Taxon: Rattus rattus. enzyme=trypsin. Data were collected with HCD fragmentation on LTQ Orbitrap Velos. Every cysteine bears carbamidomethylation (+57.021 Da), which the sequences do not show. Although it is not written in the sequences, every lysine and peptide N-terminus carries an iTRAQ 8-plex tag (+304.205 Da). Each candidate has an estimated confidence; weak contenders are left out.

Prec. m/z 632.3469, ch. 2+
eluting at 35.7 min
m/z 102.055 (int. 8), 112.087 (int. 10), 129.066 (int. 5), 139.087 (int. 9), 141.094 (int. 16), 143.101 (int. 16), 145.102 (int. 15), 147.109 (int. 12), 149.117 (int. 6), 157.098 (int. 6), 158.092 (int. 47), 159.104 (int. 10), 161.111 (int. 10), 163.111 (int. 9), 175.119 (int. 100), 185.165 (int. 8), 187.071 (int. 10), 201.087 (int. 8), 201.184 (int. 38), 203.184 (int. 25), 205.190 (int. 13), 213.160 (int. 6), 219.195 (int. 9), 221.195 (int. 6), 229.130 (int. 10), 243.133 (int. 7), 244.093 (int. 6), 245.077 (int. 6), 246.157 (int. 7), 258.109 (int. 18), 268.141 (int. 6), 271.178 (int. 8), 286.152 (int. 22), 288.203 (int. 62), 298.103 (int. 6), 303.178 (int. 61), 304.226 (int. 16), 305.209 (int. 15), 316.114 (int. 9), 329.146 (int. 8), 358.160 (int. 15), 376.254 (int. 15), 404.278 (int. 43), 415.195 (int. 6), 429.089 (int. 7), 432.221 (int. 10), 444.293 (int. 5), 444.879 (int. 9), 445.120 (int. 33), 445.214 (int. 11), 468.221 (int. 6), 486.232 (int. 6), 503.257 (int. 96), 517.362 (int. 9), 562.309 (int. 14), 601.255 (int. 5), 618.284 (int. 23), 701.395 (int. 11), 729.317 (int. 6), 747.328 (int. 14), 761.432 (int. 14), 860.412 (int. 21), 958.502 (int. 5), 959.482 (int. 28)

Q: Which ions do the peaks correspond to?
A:
175.119  y(1)+ +R
303.178  y(2)+ +Q
432.221  y(3)+ +E
503.257  y(4)+ +A
618.284  y(5)+ +D
747.328  y(6)+ +E
860.412  y(7)+ +L
404.278  b(1)+ +V
517.362  b(2)+ +L
761.432  b(4)+ +ED
158.092  y(1)-NH3+
286.152  y(2)-NH3+
415.195  y(3)-NH3+
486.232  y(4)-NH3+
601.255  y(5)-NH3+
729.317  y(6)-H2O+
187.071  internal-DA
201.087  internal-AE
243.133  internal-LE
245.077  internal-ED
258.109  internal-EQ
298.103  internal-EDA-H2O
316.114  internal-EDA
329.146  internal-AEQ
358.160  internal-LED
102.055  imm(E)
112.087  imm(R-NH3)
305.209  tag ion

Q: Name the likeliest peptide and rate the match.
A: VLEDAEQR (confidence 99%)